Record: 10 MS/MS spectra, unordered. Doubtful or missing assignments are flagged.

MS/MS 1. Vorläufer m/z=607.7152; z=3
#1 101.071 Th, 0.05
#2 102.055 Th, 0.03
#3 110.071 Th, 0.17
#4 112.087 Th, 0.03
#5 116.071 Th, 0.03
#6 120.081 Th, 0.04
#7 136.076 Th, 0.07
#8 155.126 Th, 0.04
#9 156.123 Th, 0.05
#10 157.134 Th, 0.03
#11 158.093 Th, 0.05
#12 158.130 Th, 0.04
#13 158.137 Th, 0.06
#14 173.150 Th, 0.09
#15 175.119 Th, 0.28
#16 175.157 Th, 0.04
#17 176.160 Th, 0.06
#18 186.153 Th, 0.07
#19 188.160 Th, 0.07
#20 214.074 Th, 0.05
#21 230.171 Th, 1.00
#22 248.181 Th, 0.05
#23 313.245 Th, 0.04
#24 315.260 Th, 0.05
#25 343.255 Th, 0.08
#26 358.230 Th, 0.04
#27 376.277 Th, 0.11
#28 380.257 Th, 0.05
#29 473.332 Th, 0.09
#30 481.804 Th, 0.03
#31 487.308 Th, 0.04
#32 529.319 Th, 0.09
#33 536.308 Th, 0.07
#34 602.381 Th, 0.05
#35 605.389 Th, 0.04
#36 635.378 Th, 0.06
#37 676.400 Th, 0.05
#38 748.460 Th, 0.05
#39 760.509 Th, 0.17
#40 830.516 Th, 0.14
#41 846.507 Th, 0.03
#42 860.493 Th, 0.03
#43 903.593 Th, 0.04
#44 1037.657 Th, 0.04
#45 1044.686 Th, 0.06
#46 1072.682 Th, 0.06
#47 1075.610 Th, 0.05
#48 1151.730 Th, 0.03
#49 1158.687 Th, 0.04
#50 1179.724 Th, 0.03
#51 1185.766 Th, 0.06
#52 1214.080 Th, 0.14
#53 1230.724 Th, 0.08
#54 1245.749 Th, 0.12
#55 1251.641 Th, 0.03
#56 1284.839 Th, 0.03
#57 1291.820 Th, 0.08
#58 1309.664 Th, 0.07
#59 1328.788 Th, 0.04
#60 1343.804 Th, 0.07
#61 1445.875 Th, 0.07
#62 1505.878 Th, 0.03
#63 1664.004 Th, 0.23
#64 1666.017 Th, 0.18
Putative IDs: {"(tmt)-LADK(tmt)SVLVC(cam)K(tmt) via the M+1 peak": "99%"}
What each peak is: 230.17 -> tag ion; 376.28 -> y1; 529.32 -> b3; 343.26 -> b1; 1291.82 -> y7; 536.31 -> y2; 1185.77 -> b7; 635.38 -> y3; 1072.68 -> b6; 1044.69 -> a6; 315.26 -> a1; 748.46 -> y4; 487.31 -> b5(2+); 1284.84 -> b8

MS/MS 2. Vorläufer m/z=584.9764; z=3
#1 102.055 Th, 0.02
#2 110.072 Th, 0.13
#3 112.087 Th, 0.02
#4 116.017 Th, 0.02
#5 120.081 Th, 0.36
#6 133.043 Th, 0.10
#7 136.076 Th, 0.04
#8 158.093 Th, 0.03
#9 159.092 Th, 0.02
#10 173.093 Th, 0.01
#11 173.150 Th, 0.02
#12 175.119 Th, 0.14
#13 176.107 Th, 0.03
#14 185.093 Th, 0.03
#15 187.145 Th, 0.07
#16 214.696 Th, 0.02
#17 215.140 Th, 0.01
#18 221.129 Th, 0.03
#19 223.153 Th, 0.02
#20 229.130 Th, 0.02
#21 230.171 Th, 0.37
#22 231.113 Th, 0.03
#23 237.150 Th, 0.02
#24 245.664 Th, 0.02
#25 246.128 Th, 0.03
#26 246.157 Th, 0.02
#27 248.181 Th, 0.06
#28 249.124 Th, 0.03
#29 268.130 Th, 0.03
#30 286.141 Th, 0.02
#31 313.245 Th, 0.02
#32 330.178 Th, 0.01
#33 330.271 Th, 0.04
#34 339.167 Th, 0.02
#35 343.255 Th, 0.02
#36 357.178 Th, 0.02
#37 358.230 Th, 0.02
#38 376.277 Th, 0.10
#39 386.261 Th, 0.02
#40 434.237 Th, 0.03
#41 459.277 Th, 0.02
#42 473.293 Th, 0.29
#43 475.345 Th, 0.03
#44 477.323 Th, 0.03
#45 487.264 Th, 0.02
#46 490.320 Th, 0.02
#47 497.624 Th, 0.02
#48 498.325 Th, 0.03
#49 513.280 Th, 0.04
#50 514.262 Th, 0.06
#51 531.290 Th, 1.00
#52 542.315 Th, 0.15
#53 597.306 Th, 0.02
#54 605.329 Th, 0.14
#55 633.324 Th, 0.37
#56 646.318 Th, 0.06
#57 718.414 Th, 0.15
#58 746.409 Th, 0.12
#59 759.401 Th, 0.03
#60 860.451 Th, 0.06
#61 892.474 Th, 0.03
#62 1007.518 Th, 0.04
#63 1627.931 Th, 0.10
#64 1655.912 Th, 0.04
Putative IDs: {"K(tmt)DC(cam)IFTIDPSTAR": "75%", "(tmt)-KDC(cam)IFTIDPSTAR": "20%"}
What each peak is, taking the likeliest candidate: 531.29 -> y5; 230.17 -> tag ion; 633.32 -> b3; 120.08 -> Imm-F; 473.29 -> b2; 718.41 -> a4; 175.12 -> y1; 605.33 -> a3; 746.41 -> b4; 133.04 -> Imm-C(cam); 187.15 -> int. TI-CO; 860.45 -> y8; 646.32 -> y6; 514.26 -> y5-NH3; 1007.52 -> y9; 330.27 -> a1; 513.28 -> y5-H2O; 759.40 -> y7; 434.24 -> y4; 185.09 -> int. PS; 268.13 -> int. PST-H2O; 158.09 -> y1-NH3; 221.13 -> int. FT-CO; 249.12 -> int. FT; 231.11 -> int. FT-H2O; 246.16 -> y2; 112.09 -> Imm-R-NH3; 229.13 -> y2-NH3; 286.14 -> int. PST; 237.15 -> b2(2+); 357.18 -> int. PSTA; 330.18 -> y3-NH3; 173.09 -> int. TA; 215.14 -> int. TI

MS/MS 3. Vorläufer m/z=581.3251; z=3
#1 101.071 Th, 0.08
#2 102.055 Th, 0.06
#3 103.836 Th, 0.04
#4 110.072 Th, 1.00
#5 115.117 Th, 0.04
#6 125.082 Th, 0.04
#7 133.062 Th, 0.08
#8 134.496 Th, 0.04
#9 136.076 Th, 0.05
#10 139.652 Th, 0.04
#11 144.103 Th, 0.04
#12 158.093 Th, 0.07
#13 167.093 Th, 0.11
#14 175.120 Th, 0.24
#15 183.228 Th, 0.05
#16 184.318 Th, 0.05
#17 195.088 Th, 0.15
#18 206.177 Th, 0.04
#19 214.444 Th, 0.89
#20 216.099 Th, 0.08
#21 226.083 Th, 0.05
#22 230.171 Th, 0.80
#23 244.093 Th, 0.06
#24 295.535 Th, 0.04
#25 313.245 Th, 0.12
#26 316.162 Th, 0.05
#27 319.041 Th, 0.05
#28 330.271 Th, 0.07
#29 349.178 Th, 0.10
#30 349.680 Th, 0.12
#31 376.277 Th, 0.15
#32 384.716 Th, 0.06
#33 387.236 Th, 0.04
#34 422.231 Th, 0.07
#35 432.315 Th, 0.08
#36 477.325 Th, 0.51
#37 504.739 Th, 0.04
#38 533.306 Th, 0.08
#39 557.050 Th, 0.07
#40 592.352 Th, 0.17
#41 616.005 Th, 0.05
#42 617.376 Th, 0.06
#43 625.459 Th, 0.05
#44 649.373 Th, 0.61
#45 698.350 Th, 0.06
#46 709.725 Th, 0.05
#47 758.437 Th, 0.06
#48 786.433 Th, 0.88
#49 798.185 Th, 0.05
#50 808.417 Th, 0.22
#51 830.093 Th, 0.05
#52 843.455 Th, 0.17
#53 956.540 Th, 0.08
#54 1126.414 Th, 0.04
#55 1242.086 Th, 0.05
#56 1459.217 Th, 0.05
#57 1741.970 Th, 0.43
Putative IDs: {"NEK(tmt)GQLGHGDTK(tmt)": "99%"}
What each peak is: 110.07 -> Imm-H; 786.43 -> b5; 230.17 -> tag ion; 649.37 -> y4; 477.33 -> y2; 1741.97 -> precursor; 843.46 -> y6; 592.35 -> y3; 376.28 -> y1; 195.09 -> int. GH; 167.09 -> int. GH-CO; 216.10 -> a2; 956.54 -> b7; 101.07 -> Imm-Q; 422.23 -> y6(2+); 758.44 -> a5; 102.06 -> Imm-E; 384.72 -> b5-H2O(2+); 244.09 -> b2; 226.08 -> b2-H2O

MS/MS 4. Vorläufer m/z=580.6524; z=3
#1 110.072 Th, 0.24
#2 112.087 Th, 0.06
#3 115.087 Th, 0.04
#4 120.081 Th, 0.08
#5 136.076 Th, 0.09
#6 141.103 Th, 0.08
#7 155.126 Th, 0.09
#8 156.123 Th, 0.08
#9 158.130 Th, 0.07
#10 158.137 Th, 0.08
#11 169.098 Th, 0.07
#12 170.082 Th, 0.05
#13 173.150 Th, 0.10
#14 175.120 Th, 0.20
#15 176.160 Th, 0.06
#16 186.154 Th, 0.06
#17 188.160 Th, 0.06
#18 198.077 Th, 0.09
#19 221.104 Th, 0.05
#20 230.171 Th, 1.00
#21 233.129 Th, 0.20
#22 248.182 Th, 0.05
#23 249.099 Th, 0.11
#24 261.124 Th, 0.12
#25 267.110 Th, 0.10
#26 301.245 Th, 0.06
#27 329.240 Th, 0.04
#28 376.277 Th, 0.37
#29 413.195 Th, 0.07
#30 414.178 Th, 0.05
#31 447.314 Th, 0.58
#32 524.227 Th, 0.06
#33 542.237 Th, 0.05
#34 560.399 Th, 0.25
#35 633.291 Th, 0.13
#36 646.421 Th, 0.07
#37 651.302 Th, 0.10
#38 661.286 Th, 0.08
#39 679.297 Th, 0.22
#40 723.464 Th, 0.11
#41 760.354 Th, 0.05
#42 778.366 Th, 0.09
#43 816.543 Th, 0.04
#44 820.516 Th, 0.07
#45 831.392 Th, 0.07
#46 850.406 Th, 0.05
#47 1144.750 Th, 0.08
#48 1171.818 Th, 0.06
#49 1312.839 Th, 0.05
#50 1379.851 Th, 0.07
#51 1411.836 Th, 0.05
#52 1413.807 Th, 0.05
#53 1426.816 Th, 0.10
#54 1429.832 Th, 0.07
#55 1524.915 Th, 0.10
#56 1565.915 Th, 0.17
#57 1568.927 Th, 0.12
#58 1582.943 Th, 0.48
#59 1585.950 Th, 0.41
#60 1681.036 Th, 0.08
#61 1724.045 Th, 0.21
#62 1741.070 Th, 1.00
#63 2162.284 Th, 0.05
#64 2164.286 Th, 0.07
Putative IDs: {"EHFQHVAAPYIAK(tmt)": "99%"}
What each peak is: 230.17 -> tag ion; 447.31 -> y2; 376.28 -> y1; 560.40 -> y3; 110.07 -> Imm-H; 679.30 -> b5; 249.10 -> b2-H2O; 723.46 -> y4; 267.11 -> b2; 651.30 -> a5; 136.08 -> Imm-Y; 778.37 -> b6; 661.29 -> b5-H2O; 120.08 -> Imm-F; 820.52 -> y5; 831.39 -> b7-H2O; 413.20 -> int. HFQ; 524.23 -> b4-H2O; 760.35 -> b6-H2O; 542.24 -> b4; 414.18 -> b3

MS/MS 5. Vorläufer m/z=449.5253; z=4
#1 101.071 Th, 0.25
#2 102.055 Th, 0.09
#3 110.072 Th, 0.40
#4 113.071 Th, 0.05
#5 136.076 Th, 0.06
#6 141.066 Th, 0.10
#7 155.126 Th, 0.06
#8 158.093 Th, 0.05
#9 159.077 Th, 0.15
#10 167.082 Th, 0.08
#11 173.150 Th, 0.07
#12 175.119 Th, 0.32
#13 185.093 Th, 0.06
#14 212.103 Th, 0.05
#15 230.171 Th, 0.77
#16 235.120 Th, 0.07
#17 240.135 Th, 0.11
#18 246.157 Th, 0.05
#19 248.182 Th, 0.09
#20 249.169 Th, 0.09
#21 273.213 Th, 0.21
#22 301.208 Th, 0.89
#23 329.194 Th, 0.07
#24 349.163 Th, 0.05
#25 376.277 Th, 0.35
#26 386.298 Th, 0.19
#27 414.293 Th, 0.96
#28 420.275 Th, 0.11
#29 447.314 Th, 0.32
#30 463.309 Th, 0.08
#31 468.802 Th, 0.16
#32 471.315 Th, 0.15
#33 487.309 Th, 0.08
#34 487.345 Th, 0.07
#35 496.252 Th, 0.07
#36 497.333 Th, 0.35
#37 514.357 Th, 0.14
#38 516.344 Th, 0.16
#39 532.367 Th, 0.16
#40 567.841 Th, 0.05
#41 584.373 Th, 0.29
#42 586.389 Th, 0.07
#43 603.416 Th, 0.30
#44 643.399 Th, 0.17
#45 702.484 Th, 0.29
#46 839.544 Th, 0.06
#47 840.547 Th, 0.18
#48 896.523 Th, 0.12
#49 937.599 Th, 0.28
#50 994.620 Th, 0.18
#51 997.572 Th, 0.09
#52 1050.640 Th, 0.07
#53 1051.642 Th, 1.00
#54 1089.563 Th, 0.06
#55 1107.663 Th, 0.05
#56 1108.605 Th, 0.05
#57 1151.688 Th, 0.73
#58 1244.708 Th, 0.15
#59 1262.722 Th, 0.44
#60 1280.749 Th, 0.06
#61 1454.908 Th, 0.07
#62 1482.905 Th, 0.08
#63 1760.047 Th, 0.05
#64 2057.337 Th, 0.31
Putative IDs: {"(tmt)-ALTQTGGPHVK(tmt)AR via the M+1 peak": "99%"}
What each peak is: 1051.64 -> y8 13C; 414.29 -> b2; 301.21 -> b1; 230.17 -> tag ion; 1151.69 -> y9; 1262.72 -> y10-NH3; 110.07 -> Imm-H; 497.33 -> b3-H2O; 175.12 -> y1; 603.42 -> y3; 702.48 -> y4; 101.07 -> Imm-Q; 273.21 -> a1; 386.30 -> a2; 840.55 -> y5 13C; 643.40 -> b4; 468.80 -> y6(2+); 159.08 -> int. TG; 420.28 -> y5(2+); 141.07 -> int. TG-H2O; 487.35 -> a3; 1050.64 -> y8; 586.39 -> y3-NH3; 235.12 -> int. PH; 839.54 -> y5; 158.09 -> y1-NH3; 212.10 -> int. GGP; 349.16 -> int. GGPH; 246.16 -> y2

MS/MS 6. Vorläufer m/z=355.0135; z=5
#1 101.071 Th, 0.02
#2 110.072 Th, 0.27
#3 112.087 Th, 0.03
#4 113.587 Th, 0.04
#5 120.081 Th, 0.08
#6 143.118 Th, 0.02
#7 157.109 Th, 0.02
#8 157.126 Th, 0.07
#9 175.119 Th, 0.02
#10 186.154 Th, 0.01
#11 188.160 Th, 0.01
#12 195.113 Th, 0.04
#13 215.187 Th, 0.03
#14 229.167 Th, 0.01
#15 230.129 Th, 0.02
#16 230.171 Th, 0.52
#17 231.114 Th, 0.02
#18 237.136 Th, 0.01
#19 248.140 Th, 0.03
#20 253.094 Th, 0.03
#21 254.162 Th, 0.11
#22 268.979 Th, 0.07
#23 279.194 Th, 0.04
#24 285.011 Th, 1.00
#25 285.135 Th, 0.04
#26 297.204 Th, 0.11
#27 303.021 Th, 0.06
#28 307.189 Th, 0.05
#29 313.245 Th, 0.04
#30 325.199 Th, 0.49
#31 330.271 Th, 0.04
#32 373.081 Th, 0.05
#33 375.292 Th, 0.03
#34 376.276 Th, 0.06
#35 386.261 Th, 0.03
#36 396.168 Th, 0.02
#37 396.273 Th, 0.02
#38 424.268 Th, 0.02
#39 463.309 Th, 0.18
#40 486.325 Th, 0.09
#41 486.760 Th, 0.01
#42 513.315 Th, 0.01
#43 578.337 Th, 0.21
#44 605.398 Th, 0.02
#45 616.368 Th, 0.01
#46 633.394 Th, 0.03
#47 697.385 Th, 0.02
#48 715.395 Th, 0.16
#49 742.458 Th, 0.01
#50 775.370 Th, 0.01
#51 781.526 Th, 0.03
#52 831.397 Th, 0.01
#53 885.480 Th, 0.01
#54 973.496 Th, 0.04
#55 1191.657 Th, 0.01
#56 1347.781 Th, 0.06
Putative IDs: {"RPAVK(tmt)QFHDSK(tmt)": "99%"}
What each peak is: 230.17 -> tag ion; 325.20 -> b3; 110.07 -> Imm-H; 578.34 -> y3; 463.31 -> y2; 715.40 -> y4; 254.16 -> b2; 297.20 -> a3; 486.33 -> int. K(tmt)Q; 120.08 -> Imm-F; 376.28 -> y1; 1347.78 -> y7; 307.19 -> b3-H2O; 973.50 -> y6-NH3; 285.14 -> int. FH; 633.39 -> int. K(tmt)QF; 781.53 -> b5; 253.09 -> int. HD; 112.09 -> Imm-R-NH3; 697.39 -> y4-H2O; 424.27 -> b4; 101.07 -> Imm-Q; 396.27 -> a4; 486.76 -> y6-H2O(2+); 237.14 -> b2-NH3

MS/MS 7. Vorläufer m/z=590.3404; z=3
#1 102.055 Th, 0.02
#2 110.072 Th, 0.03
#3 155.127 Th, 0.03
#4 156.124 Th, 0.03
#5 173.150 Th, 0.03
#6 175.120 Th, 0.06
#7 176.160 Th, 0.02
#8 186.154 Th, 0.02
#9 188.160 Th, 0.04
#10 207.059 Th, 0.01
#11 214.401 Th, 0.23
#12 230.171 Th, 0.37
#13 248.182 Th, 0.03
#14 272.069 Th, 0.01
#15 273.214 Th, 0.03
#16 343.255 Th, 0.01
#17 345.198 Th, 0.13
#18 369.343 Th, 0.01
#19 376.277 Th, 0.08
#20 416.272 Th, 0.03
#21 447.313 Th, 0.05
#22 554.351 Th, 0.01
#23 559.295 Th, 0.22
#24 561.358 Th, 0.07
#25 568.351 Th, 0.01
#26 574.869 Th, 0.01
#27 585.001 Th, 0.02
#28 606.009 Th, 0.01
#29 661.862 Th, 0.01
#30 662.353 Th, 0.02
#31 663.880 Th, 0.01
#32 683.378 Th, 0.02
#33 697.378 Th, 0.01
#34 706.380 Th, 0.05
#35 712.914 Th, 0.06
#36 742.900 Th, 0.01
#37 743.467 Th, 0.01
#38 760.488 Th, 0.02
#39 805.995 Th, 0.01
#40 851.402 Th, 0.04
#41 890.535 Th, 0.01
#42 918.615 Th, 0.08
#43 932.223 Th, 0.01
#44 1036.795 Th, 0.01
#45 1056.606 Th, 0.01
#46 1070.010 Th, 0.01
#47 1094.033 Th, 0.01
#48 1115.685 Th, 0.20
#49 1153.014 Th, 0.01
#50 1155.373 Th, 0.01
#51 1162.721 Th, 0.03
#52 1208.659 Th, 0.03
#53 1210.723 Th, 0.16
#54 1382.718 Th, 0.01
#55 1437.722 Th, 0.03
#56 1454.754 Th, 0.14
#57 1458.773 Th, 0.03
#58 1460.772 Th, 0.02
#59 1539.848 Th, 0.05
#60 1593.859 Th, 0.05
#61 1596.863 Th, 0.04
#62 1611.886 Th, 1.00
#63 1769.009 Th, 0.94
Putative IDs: {"(tmt)-DVDYEK(tmt)NAK(tmt)": "99%"}
What each peak is: 1769.01 -> precursor; 230.17 -> tag ion; 559.30 -> b3; 1210.72 -> y6; 345.20 -> b1; 376.28 -> y1; 918.62 -> y4; 561.36 -> y3; 712.91 -> y8(2+); 447.31 -> y2; 851.40 -> b5; 1208.66 -> b6; 416.27 -> a2; 102.06 -> Imm-E; 697.38 -> b8(2+); 661.86 -> b7(2+)

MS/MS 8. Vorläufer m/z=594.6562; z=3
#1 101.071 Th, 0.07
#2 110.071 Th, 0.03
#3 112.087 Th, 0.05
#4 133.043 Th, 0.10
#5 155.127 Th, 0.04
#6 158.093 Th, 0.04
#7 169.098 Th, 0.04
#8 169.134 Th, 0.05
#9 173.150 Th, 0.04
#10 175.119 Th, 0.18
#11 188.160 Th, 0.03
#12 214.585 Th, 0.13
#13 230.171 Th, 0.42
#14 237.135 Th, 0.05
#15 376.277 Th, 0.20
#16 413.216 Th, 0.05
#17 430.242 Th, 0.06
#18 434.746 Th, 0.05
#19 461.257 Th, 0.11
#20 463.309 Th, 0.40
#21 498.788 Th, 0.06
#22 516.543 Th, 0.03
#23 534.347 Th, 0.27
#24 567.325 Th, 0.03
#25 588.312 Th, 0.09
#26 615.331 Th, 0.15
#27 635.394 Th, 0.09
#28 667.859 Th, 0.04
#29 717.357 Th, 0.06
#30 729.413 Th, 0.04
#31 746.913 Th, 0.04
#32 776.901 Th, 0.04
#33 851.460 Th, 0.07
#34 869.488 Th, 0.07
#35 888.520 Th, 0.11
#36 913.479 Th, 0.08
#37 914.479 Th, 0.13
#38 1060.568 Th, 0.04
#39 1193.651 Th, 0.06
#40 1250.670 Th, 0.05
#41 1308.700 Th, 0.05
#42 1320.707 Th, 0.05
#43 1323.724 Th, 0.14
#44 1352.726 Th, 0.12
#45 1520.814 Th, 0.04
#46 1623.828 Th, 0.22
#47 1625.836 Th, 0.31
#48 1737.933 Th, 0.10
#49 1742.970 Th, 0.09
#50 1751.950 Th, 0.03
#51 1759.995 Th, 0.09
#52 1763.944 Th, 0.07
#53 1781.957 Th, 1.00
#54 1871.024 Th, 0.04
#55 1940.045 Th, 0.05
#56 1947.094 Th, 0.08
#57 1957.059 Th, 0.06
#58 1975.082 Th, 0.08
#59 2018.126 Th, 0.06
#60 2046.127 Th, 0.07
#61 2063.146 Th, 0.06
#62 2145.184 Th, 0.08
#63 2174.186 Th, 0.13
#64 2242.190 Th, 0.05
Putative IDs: {"(tmt)-GSSPGPRPVEGTPASR via the M+1 peak": "99%"}
What each peak is: 230.17 -> tag ion; 175.12 -> y1; 615.33 -> b5; 914.48 -> y9 13C; 461.26 -> b3; 588.31 -> y6; 913.48 -> y9; 851.46 -> b7-NH3; 1193.65 -> b10; 717.36 -> y7; 430.24 -> y4; 112.09 -> Imm-R-NH3; 413.22 -> y4-NH3; 1320.71 -> y13; 1250.67 -> b11; 434.75 -> b7(2+); 158.09 -> y1-NH3

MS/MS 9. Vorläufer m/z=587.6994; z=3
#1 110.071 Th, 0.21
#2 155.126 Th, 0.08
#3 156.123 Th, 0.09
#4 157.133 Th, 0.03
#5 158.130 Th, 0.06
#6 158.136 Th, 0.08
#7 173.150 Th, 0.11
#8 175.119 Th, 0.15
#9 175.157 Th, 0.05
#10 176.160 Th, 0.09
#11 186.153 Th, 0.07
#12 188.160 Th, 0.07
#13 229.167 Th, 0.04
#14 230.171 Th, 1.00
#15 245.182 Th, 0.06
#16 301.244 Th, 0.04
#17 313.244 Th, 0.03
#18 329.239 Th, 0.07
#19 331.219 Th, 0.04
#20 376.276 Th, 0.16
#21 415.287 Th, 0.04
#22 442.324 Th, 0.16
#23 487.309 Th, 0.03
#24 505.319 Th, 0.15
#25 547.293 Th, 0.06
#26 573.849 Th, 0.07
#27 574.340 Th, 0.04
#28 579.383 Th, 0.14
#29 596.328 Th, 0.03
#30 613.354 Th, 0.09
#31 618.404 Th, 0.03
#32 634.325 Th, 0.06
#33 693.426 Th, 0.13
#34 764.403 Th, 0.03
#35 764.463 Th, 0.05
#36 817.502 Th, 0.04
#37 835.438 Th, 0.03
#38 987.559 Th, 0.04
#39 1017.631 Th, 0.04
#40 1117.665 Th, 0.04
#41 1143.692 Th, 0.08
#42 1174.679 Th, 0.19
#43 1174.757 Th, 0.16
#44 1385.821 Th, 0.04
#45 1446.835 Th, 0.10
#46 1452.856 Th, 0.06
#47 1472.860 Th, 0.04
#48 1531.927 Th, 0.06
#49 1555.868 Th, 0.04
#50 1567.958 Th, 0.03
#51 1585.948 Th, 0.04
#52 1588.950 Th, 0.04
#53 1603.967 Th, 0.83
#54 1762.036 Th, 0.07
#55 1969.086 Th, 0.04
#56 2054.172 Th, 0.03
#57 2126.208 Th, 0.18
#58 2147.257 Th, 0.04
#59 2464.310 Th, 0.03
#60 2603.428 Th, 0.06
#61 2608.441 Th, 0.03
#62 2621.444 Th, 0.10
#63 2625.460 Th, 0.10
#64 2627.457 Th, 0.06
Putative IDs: {"GK(tmt)GDK(tmt)AQIEK(tmt)": "90%"}
What each peak is: 230.17 -> tag ion; 376.28 -> y1; 1174.76 -> y6; 505.32 -> y2; 1143.69 -> b7; 1385.82 -> b9; 817.50 -> y5; 415.29 -> b2; 487.31 -> y2-H2O; 618.40 -> y3

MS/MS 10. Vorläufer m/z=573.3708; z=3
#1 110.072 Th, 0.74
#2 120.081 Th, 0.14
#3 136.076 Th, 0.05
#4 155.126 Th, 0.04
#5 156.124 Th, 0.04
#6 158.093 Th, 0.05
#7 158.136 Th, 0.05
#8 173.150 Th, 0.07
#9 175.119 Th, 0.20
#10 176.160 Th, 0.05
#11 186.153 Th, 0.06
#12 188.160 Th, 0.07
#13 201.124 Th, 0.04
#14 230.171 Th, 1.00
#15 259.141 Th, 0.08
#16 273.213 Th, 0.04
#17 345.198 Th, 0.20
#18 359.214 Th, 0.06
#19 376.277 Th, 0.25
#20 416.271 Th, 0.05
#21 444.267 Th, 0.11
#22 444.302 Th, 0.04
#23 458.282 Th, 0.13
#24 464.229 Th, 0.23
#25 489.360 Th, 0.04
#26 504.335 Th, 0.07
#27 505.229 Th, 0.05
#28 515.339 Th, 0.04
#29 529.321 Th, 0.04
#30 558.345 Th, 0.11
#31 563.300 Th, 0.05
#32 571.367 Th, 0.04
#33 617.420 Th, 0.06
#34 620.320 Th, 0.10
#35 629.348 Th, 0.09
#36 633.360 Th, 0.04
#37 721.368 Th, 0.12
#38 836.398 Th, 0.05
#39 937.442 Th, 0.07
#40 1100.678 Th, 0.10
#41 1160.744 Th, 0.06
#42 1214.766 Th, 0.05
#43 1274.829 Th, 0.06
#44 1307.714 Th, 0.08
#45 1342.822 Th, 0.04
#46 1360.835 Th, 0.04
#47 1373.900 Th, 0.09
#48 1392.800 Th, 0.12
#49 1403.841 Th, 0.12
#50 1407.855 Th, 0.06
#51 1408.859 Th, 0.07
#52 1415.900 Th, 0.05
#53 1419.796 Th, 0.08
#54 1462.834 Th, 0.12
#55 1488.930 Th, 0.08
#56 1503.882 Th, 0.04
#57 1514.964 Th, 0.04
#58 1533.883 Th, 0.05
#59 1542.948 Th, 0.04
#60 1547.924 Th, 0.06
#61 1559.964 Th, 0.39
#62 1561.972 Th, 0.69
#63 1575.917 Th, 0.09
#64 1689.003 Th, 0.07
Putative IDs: {"(tmt)-DVIGK(tmt)ELQK(tmt) via the M+1 peak": "65%"}
What each peak is: 230.17 -> tag ion; 376.28 -> y1; 345.20 -> b1; 444.27 -> b2; 1100.68 -> b6; 504.34 -> y2; 1160.74 -> y6; 617.42 -> y3; 416.27 -> a2

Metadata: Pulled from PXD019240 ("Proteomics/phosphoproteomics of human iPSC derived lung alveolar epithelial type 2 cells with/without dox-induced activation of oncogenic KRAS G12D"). The sample material stems from Homo sapiens. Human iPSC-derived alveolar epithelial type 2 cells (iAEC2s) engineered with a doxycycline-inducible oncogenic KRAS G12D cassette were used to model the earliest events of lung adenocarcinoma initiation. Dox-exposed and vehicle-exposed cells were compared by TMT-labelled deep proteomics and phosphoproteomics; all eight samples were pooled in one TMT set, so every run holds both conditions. Peptides were produced with trypsin as the protease. Spectrometer: Q Exactive HF-X. The peak lists were processed by MaxQuant, which moves fragments of known charge to their 1+ m/z.